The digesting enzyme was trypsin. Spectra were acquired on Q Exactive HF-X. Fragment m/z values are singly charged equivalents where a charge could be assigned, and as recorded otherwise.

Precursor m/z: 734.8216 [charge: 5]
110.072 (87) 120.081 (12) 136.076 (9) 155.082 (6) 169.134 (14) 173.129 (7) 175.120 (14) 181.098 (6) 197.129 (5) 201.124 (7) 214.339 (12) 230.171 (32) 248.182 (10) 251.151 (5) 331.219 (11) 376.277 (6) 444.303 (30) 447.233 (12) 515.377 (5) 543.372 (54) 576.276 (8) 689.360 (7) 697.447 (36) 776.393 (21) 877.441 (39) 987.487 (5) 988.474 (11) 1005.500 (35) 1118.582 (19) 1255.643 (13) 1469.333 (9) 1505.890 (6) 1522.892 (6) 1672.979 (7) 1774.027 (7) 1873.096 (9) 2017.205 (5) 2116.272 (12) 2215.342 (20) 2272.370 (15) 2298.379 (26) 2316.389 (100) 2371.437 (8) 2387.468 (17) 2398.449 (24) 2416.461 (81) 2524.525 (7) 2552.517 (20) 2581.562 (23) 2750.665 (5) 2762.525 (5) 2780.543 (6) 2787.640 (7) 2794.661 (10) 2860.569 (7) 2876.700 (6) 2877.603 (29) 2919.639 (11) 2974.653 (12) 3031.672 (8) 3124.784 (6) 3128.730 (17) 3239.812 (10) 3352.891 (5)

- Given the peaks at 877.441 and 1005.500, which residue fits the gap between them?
  gap=128.059; residue=glutamine (Q); residue mass=128.059

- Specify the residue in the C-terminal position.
  Arginine, symbol R.

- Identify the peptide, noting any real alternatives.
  {"(tmt)-TLVPGPPGSSRPVK(tmt)GQVVTVHLQTSLENGTR": "near certain, 99%"}

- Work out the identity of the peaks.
  y1 = 175.12; y4 = 447.23; y5 = 576.28; y6 = 689.36; y7 = 776.39; y8 = 877.44; y9 = 1005.50; y10 = 1118.58; y11 = 1255.64; b1 = 331.22; b2 = 444.30; b3 = 543.37; b5 = 697.45; b16 = 2017.21; b17 = 2116.27; b18 = 2215.34; b19 = 2316.39; b21 = 2552.52; y9-H2O = 987.49; y9-NH3 = 988.47; y24-NH3 = 2762.53; b19-H2O = 2298.38; b20-NH3 = 2398.45; b24-H2O = 2876.70; a3 = 515.38; a21 = 2524.53; PG internal = 155.08; VP-CO internal = 169.13; VT-CO internal = 173.13; VP internal = 197.13; VT internal = 201.12; HL internal = 251.15; Imm-H = 110.07; whole tag = 230.17

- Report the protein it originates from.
  Peptidyl-prolyl cis-trans isomerase FKBP8 (FKBP8, Q14318), residues 106 to 136.

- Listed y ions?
  y1, y4, y5, y6, y7, y8, y9, y10 and y11.

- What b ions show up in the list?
  b1, b2, b3, b5, b16, b17, b18, b19 and b21.

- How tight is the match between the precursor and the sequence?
  A theoretical m/z of 734.8219 puts the error at -0.4 ppm.